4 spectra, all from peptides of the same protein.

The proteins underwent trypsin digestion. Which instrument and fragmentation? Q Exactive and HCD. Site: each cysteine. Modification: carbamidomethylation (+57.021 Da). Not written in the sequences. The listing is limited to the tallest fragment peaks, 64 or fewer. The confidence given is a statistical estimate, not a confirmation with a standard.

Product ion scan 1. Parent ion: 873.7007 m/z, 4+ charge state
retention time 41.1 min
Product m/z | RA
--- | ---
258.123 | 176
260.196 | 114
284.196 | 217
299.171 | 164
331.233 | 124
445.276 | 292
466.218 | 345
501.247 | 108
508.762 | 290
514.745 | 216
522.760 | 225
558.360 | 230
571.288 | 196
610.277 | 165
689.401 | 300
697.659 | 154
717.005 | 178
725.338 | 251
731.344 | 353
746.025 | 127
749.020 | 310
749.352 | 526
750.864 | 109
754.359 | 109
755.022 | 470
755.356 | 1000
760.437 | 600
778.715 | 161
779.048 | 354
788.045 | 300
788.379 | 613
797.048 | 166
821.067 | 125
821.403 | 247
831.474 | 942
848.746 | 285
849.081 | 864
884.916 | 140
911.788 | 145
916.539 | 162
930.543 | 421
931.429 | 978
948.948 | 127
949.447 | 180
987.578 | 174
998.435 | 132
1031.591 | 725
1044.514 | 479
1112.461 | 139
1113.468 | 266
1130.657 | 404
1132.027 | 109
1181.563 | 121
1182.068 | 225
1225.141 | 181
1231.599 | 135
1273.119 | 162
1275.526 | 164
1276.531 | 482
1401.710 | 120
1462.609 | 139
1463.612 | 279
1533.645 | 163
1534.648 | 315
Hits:
* RLKEECDIPIFHDDQHGTAVVTVAAMINALK [0.99]
Annotated peaks: 755.356: b19^3 M+1 | 931.429: b7 | 831.474: y8 | 1031.591: y10 | 788.379: b20^3 M+1 | 760.437: y7 | 1044.514: b8 | 755.022: b19^3 | 930.543: y9 | 1130.657: y11 | 731.344: b18^3 | 466.218: b7^2 | 689.401: y6 | 788.045: b20^3 | 445.276: y4 | 821.403: b21^3 M+1 | 558.360: y5 | 1182.068: b20^2 M+1 | 522.760: b8^2 | 571.288: b9^2 | 949.447: b15^2 M+1 | 299.171: int(INA) | 1273.119: b22-NH3^2 | 697.659: b17^3 | 884.916: b14^2 | 948.948: b15^2 | 821.067: b21^3 | 331.233: y3 | 1181.563: b20^2 | 1401.710: b11 | 260.196: y2 | 1132.027: b19^2

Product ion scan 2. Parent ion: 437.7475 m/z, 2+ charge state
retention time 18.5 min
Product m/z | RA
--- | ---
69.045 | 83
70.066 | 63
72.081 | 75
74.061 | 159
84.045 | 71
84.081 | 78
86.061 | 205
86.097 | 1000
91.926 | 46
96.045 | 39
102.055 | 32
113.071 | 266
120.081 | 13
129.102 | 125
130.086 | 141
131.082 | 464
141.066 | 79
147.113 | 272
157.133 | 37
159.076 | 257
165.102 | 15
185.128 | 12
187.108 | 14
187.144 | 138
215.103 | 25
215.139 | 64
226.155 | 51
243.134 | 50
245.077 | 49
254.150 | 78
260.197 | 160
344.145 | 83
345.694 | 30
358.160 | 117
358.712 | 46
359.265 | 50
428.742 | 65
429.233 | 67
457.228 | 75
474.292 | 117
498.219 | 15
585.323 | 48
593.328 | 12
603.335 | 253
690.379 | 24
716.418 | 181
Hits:
* GTLEDVIK [0.99]
Annotated peaks: 86.097: L/I immonium | 131.082: a2 | 147.113: y1 | 159.076: b2 | 603.335: y5 | 716.418: y6 | 260.197: y2 | 74.061: T immonium | 130.086: y1-NH3 | 187.144: int(TL-CO) | 129.102: y1-H2O | 474.292: y4 | 358.160: int(LED) | 344.145: int(EDV) | 141.066: b2-H2O | 254.150: b3-H2O | 84.081: K-NH3 immonium | 72.081: V immonium | 457.228: int(LEDV) | 84.045: E-H2O immonium | 429.233: precursor-NH3^2 | 428.742: precursor-H2O^2 | 215.139: int(TL) | 243.134: int(LE) | 359.265: y3 | 245.077: int(ED) | 585.323: y5-H2O | 358.712: y6^2 | 102.055: E immonium | 215.103: int(DV) | 498.219: b5-H2O | 187.108: int(DV-CO)

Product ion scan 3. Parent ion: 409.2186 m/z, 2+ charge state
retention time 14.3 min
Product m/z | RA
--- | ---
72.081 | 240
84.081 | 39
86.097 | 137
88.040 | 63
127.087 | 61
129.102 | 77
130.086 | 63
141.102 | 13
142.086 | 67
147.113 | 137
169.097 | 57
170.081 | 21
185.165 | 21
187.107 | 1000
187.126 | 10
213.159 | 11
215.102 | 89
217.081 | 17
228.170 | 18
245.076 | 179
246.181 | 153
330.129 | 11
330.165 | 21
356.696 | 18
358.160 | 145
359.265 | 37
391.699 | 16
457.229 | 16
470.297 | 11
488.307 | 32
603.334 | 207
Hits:
* DVDEIVK [0.99]
Annotated peaks: 187.107: a2 | 72.081: V immonium | 603.334: y5 | 245.076: int(DE) | 246.181: y2 | 358.160: int(DEI) | 86.097: L/I immonium | 147.113: y1 | 215.102: b2 | 129.102: y1-H2O | 88.040: a1 | 130.086: y1-NH3 | 84.081: K-NH3 immonium | 359.265: y3 | 488.307: y4 | 185.165: int(IV-CO) | 228.170: y2-H2O | 217.081: int(DE-CO) | 457.229: int(VDEI) | 213.159: int(IV) | 470.297: y4-H2O | 330.129: b3

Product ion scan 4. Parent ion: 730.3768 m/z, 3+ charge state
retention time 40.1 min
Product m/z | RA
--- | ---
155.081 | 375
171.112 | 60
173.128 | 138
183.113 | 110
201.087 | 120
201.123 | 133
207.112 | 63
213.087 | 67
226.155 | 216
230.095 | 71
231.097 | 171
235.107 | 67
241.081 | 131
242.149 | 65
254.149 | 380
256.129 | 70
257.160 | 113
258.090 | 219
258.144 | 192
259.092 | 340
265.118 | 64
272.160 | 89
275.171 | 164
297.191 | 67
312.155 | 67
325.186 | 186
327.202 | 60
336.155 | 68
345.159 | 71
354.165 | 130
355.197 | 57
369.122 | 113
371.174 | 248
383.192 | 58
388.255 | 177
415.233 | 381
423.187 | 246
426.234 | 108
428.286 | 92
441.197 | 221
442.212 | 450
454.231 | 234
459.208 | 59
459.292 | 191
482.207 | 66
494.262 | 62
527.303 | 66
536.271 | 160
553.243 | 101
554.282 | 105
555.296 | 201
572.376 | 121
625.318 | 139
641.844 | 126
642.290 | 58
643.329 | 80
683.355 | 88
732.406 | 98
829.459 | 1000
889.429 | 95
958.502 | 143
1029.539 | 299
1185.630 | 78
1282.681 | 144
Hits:
* EELSLAYTPGVAEPCLAIQK [0.99]
Annotated peaks: 829.459: y7 | 442.212: int(PCLA) | 415.233: y7^2 | 254.149: int(PGV) | 155.081: int(PG) | 259.092: b2 | 1029.539: y9 | 371.174: int(PCL) | 454.231: int(PGVAE) | 441.197: b4-H2O | 258.090: int(PC) | 555.296: int(PCLAI) | 258.144: y2-NH3 | 459.292: y4 | 325.186: int(PGVA) | 388.255: y3 | 231.097: a2 | 275.171: y2 | 1282.681: y12 | 958.502: y8 | 625.318: b6-H2O | 173.128: int(LS-CO) | 201.123: int(LS) | 241.081: b2-H2O | 354.165: b3-H2O | 641.844: y12^2 | 572.376: y5 | 201.087: int(AE) | 257.160: y2-H2O | 183.113: int(LS-H2O) | 554.282: b5-H2O | 732.406: y6 | 889.429: b8-H2O | 272.160: int(SLA) | 683.355: int(PCLAIQ) | 643.329: b6 | 1185.630: y11 | 345.159: int(CLA) | 230.095: int(PC-CO) | 256.129: int(TPG) | 336.155: int(AYT) | 235.107: int(AY) | 242.149: int(IQ) | 265.118: int(YT) | 207.112: int(AY-CO) | 171.112: int(VA) | 459.208: b4 | 355.197: int(TPGV)

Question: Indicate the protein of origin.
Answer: Malic protein NAD-binding protein (Cthe_0344, A3DCA3, Acetivibrio thermocellus).

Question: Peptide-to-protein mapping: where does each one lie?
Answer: EELSLAYTPGVAEPCLAIQK (30-49), DVDEIVK (112-118), RLKEECDIPIFHDDQHGTAVVTVAAMINALK (146-176), GTLEDVIK (245-252).

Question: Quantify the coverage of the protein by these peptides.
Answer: 17%, that is 66 of 390 residues.